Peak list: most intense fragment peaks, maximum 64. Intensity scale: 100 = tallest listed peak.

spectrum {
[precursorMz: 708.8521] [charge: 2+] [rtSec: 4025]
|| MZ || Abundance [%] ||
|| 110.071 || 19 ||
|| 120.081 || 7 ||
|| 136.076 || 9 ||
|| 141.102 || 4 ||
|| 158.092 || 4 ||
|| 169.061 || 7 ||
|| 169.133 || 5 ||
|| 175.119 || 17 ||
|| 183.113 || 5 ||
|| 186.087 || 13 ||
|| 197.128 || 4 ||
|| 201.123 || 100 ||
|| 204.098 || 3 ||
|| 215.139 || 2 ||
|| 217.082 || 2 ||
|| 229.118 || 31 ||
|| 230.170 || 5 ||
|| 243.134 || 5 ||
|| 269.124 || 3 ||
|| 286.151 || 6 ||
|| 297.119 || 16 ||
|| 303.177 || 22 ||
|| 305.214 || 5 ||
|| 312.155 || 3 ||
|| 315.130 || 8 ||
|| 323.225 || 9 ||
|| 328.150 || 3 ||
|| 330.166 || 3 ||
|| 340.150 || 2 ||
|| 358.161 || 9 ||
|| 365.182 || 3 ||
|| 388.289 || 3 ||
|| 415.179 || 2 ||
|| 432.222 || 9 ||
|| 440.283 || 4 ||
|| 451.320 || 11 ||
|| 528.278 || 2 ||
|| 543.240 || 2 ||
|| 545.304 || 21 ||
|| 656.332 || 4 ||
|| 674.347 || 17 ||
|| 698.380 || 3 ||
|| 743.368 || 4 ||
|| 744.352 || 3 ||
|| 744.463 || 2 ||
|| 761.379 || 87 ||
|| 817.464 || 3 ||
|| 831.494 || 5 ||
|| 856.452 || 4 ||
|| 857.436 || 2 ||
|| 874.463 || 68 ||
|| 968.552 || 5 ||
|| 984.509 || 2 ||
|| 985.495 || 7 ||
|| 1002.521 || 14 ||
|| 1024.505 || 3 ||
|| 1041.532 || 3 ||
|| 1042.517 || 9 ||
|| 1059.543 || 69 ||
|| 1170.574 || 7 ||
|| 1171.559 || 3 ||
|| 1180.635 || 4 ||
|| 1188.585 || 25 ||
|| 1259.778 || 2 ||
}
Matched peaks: 158.092 y1-NH3; 175.119 y1; 186.087 int(GQ); 201.123 a2; 215.139 int(LE-CO); 217.082 int(SE); 229.118 b2; 243.134 int(LE); 286.151 y2-NH3; 297.119 int(EGQ-H2O); 303.177 y2; 315.130 int(EGQ); 330.166 a3; 340.150 b3-H2O; 358.161 b3; 415.179 b4; 432.222 y3; 528.278 y4-NH3; 543.240 b5; 545.304 y4; 674.347 y5; 744.352 y6-NH3; 761.379 y6; 856.452 y7-H2O; 857.436 y7-NH3; 874.463 y7; 984.509 y8-H2O; 1002.521 y8; 1041.532 y9-H2O; 1042.517 y9-NH3; 1059.543 y9; 1170.574 y10-H2O; 1171.559 y10-NH3; 1188.585 y10
Peptide matches: {"DLEGQLSELEQR": "high"}
Formula: C58H97N17O24; Theoretical neutral mass: 1415.6892 Da; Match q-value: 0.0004; From protein: Homer protein homolog 1 (Homer1, Q9Z214); Residues whose order the peaks leave open: D1-L2

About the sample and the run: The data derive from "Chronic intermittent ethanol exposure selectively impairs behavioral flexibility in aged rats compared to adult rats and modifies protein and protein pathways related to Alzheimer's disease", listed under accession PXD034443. The sample comes from Rattus norvegicus. Recorded for this sample: material: hippocampus; time: young adult (8 weeks old at start); tmt mix: ethanol gavage and water gavage rats; fraction: 20. Cleavage enzyme: trypsin. Instrument | Q Exactive HF.